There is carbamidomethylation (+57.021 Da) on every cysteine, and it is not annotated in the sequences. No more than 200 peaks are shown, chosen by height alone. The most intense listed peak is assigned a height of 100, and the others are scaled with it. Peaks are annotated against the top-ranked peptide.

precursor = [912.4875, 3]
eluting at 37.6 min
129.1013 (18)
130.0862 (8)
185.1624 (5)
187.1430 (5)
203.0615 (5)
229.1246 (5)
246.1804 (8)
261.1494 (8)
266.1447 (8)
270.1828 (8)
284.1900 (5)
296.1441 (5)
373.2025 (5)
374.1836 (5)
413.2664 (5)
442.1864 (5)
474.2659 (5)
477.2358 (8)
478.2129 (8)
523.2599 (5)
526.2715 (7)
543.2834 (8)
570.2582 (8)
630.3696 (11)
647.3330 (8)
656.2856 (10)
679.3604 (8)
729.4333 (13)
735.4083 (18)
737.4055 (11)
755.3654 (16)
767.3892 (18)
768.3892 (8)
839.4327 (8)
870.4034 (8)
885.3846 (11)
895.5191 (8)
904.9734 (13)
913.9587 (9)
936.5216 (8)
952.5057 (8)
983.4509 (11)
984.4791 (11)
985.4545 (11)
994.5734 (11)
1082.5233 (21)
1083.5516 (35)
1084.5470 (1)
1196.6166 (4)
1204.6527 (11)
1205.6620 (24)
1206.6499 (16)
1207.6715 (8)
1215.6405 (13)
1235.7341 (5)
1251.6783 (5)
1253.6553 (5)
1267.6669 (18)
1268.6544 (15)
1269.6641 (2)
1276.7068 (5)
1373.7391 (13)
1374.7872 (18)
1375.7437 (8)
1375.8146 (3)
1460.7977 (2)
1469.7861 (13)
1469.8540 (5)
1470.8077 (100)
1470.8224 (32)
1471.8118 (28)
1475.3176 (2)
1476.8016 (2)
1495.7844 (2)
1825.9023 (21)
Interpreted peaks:
- 261.1494: y2 +NK
- 477.2358: y4 +SE
- 647.3330: y6 +AV
- 1204.6527: y11
- 1469.7861: y14 +PPA
- 735.4083: y14^2
- 203.0615: b2 +SD
- 656.2856: b6
- 755.3654: b7 +V
- 983.4509: b9 +EV
- 1082.5233: b10 +V
- 129.1013: y1-18
- 130.0862: y1-17
Sequence: SDLPENVEVVIAPPAPYLALAVSENK (prob. 0.90)
Chemical formula: C124H199N29O40
Calculated monoisotopic mass: 2734.4429 Da
Share of listed intensity explained: 19%
Neutral mass: 2734.441 Da

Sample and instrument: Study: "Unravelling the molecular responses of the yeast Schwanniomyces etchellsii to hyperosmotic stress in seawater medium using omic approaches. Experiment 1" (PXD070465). Digestion was done with trypsin. Spectrometer: TripleTOF 6600+.